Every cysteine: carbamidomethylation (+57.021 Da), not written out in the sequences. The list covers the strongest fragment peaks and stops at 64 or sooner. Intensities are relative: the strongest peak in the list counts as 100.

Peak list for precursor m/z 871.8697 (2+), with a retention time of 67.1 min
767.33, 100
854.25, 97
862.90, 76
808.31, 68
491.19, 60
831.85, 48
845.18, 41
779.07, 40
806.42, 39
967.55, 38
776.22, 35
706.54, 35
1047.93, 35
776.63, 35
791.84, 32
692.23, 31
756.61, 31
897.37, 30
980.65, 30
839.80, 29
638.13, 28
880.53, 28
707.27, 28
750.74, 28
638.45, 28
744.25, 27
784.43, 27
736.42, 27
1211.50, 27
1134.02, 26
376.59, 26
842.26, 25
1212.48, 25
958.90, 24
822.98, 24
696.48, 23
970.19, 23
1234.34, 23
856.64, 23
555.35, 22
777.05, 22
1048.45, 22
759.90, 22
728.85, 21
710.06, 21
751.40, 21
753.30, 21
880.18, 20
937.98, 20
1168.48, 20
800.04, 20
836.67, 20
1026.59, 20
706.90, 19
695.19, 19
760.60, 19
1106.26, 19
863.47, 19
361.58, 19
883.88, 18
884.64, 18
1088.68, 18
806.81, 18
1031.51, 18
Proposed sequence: LEECEDSIEFTNEK
Chance of being right: 99%
Molecular formula: C72H111N17O31S | Mass error: -6.0 ppm | Backbone bonds with an ion: 7 of 13 | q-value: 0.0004 | Source protein: Abnormal spindle-like microcephaly-associated protein ASH domain-containing protein (AB1Y20_006743, A0AB34IZQ4) | Residues: 111-124 | Observed mass: 1741.725 Da | Residues whose order the peaks leave open: L1-E2, E3-C4, E5-D6, T11-K14
Fragment ions:
491.19	y4
638.13	y5
750.74	y12++
767.33	y6
776.22	b6
845.18	b7-H2O
862.90	precursor-H2O++
880.53	y7
967.55	y8
1211.50	y10
1212.48	y10 isotope

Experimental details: Material from Prymnesium parvum was analysed. The sample: strain: 12B1; material: lyophilized cell pellet; extract: tryptic peptides (urea/SDS lysate). Cleavage enzyme: trypsin. The peptide ions were fragmented by CID; the mass spectrometer was Orbitrap Fusion. Low-resolution MS/MS; allow 0.5 m/z on fragment masses.